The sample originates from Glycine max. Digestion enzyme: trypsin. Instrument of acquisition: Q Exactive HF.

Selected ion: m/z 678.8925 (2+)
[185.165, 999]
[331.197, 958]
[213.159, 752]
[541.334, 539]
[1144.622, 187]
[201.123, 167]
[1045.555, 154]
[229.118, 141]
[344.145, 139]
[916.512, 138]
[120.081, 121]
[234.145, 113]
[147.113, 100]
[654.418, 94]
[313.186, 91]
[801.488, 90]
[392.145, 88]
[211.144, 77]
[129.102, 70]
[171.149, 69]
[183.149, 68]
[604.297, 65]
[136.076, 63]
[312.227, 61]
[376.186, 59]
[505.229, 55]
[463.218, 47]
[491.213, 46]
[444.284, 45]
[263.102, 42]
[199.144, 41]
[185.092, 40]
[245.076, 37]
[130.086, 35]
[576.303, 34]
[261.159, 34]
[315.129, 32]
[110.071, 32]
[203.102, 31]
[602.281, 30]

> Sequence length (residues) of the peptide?
Residue count: 12.

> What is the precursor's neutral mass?
Subtract 1.00728 from the m/z and multiply the result by 2: 1355.770 Da.

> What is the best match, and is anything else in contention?
LVVEDFLPLPSK
How sure: near certain, 99%

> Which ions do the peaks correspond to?
147.113 y1; 234.145 y2; 331.197 y3; 444.284 y4; 541.334 y5; 654.418 y6; 801.488 y7; 916.512 y8; 1045.555 y9; 1144.622 y10; 213.159 b2; 312.227 b3; 129.102 y1-H2O; 130.086 y1-NH3; 313.186 y3-H2O; 185.165 a2; 171.149 int. VV-CO; 183.149 int. LP-CO; 185.092 int. PS; 199.144 int. VV; 201.123 int. VE-CO; 211.144 int. LP; 229.118 int. VE; 245.076 int. ED; 261.159 int. FL; 263.102 int. DF; 344.145 int. VED; 376.186 int. DFL; 392.145 int. EDF; 491.213 int. VEDF; 505.229 int. EDFL; 120.081 imm(F)